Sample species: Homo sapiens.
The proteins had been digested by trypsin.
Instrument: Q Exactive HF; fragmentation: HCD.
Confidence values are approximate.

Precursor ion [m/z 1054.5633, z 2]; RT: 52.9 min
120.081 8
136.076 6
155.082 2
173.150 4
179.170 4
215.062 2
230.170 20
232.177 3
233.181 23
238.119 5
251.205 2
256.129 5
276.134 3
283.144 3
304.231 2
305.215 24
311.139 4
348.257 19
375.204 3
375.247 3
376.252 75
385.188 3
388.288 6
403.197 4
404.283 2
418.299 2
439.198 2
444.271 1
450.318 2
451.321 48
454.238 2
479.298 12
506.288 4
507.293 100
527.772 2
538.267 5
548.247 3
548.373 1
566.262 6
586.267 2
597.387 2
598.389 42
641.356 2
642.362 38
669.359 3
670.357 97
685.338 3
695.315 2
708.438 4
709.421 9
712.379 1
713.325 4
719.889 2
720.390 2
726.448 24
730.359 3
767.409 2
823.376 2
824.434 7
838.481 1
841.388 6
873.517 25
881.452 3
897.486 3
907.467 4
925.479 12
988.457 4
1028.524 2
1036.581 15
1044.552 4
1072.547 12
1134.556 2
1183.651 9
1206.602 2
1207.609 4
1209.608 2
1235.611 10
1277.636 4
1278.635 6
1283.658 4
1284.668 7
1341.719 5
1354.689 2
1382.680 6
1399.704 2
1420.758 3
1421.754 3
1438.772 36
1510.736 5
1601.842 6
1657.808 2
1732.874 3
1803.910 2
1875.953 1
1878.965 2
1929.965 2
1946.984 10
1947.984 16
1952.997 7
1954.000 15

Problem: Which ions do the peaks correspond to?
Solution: y1 (451.321), y2 (598.389), y3 (726.448), y4 (873.517), y5 (1036.581), y6 (1183.651), y8 (1341.719), y9 (1438.772), y9^2 (719.889), y10 (1601.842), y11 (1732.874), b1 (376.252), b2 (507.293), b3 (670.357), b4 (767.409), b5 (824.434), b6 (925.479), b7 (1072.547), b8 (1235.611), b9 (1382.680), b10 (1510.736), b11 (1657.808), y3-18 (708.438), y3-17 (709.421), y9-18 (1420.758), y9-17 (1421.754), b6-18 (907.467), a1 (348.257), a2 (479.298), a3 (642.362), a6 (897.486), a7 (1044.552), a8 (1207.609), a9 (1354.689), internal PG (155.082), internal PGT-18 (238.119), internal PGT (256.129), internal FQ (276.134), internal FY-28 (283.144), internal FY (311.139), internal PGTF (403.197), internal YFQ (439.198), internal PGTFY (566.262), internal FYFQ (586.267), F immonium (120.081), Y immonium (136.076), tag ion (305.215), y9^2 M+1 (720.390)

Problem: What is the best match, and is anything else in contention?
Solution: {"(tmtpro)-AMYPGTFYFQFK(tmtpro)": "confident, 99%"}

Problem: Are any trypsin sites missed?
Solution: None.